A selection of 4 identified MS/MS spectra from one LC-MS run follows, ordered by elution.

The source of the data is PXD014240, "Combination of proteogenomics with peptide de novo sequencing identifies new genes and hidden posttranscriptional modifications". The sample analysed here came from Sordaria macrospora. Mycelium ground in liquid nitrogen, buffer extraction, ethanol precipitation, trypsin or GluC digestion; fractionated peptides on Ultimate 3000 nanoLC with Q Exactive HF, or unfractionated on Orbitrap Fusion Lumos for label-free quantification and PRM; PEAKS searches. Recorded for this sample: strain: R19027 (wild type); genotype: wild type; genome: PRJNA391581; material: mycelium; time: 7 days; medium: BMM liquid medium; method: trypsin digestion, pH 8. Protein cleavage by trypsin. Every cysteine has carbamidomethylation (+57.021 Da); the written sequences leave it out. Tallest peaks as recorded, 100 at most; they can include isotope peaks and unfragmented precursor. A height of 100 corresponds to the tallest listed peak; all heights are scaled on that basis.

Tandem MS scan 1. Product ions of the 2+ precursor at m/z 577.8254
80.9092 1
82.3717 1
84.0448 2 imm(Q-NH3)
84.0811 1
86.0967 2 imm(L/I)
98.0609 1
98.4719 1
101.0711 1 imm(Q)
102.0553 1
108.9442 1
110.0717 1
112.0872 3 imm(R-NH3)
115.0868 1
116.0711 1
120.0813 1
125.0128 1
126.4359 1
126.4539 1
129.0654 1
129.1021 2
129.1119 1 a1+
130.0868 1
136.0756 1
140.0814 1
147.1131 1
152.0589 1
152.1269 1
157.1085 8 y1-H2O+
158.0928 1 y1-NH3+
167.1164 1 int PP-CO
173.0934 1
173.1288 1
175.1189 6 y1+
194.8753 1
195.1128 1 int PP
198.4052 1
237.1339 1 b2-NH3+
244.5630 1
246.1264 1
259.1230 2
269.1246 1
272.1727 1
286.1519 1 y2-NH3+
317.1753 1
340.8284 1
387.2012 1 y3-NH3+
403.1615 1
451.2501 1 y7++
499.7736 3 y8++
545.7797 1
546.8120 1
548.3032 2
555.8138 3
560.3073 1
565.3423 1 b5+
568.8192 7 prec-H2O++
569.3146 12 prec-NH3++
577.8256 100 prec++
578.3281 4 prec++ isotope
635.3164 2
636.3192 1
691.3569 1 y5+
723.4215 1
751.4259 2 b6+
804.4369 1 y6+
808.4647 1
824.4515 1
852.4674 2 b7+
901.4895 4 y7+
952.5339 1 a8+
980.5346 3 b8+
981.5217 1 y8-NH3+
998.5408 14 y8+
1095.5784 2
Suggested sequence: RPPLTWTQR, 0.99
PTMs: none; Calculated monoisotopic mass: 1153.6356 Da; Precursor neutral mass: 1153.636 Da; Stretches of unproven order: none

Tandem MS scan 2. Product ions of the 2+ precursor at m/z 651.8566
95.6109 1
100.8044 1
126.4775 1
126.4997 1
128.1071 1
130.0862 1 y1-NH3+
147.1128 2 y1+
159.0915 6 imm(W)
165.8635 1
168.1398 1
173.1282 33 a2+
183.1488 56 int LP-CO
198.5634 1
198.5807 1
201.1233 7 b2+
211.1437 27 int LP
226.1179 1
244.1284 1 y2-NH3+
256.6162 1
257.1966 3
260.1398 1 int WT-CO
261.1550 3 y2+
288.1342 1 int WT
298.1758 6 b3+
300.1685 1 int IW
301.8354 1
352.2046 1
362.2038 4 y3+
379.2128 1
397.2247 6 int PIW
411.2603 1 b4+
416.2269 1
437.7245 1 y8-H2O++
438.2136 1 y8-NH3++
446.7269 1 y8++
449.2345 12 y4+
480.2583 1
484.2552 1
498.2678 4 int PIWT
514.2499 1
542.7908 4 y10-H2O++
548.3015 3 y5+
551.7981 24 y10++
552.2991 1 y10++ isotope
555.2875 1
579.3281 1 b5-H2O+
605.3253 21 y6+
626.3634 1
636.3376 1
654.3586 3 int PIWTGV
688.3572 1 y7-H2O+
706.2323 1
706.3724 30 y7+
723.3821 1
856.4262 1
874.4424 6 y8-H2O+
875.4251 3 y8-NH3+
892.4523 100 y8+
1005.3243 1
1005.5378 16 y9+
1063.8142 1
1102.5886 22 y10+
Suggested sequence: SLPIWTGVSTNK, 0.99
PTMs: none; Calculated monoisotopic mass: 1301.6980 Da; Precursor neutral mass: 1301.699 Da; Stretches of unproven order: S1-L2

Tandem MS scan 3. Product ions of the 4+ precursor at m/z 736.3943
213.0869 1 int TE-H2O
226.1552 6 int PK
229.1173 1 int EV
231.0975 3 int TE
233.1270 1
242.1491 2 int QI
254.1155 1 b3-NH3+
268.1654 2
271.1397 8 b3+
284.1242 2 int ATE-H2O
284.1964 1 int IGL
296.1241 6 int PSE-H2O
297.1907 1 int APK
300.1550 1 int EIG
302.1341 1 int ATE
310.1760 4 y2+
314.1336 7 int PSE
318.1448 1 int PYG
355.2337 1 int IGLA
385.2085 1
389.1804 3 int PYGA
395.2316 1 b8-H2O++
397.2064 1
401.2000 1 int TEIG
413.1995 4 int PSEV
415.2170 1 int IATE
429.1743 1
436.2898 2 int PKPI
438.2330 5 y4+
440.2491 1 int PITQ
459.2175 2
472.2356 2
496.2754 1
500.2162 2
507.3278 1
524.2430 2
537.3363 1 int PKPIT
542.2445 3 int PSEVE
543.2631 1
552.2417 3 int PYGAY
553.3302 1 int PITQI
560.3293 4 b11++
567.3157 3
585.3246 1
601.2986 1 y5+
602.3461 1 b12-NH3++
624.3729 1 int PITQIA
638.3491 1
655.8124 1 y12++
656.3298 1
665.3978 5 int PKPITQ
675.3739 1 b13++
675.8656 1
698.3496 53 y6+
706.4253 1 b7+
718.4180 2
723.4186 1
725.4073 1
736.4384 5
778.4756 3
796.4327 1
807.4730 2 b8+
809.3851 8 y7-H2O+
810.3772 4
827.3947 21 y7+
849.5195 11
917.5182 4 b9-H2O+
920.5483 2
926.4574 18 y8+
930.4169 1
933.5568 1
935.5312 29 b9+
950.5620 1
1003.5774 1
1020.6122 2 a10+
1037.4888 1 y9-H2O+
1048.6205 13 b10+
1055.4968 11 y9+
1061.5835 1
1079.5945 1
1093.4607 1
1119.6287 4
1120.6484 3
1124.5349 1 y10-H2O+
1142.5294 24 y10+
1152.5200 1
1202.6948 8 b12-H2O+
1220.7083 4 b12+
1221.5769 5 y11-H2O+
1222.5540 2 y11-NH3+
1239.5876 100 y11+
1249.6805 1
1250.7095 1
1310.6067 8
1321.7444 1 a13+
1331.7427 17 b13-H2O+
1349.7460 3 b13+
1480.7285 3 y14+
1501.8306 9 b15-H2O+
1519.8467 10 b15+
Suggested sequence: AQAPKPITQIATEIGLAPSEVEPYGAYK, 0.99
PTMs: none; Calculated monoisotopic mass: 2941.5437 Da; Precursor neutral mass: 2941.548 Da; Stretches of unproven order: A1-A3, P4-I7, G25-A26, Y27-K28

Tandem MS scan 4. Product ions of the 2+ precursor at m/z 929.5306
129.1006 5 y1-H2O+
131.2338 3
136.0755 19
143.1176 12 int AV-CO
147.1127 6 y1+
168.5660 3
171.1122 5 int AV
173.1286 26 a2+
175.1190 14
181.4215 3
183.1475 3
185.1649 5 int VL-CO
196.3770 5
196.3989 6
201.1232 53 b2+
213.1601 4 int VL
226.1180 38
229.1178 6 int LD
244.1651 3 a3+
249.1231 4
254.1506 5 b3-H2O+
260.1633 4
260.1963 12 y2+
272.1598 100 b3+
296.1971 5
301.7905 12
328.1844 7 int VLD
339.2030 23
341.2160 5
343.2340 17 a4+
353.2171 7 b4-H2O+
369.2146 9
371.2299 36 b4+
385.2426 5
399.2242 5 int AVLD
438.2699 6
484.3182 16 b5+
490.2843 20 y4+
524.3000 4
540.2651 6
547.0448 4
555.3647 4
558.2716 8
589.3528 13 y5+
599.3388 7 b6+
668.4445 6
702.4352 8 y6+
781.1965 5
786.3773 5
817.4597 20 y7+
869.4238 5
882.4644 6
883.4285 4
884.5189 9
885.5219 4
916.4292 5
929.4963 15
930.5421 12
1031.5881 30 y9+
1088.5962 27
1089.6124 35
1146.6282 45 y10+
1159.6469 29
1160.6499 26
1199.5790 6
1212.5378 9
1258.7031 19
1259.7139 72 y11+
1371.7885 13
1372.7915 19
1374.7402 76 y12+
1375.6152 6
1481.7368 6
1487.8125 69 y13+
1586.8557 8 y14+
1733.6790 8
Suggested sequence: SLAVLDIDTLDIVTEIK, 0.90
PTMs: none; Calculated monoisotopic mass: 1857.0347 Da; Precursor neutral mass: 1857.047 Da; Stretches of unproven order: S1-L2, T9-L10, T14-E15
Likely co-fragmented peptide: IFPQIVAGFTDLAPIVR [z=2] - 175.12 [y1+], 668.44 [y6+], 884.52 [y8+], 1159.65 [y11+], 1371.79 [y13+]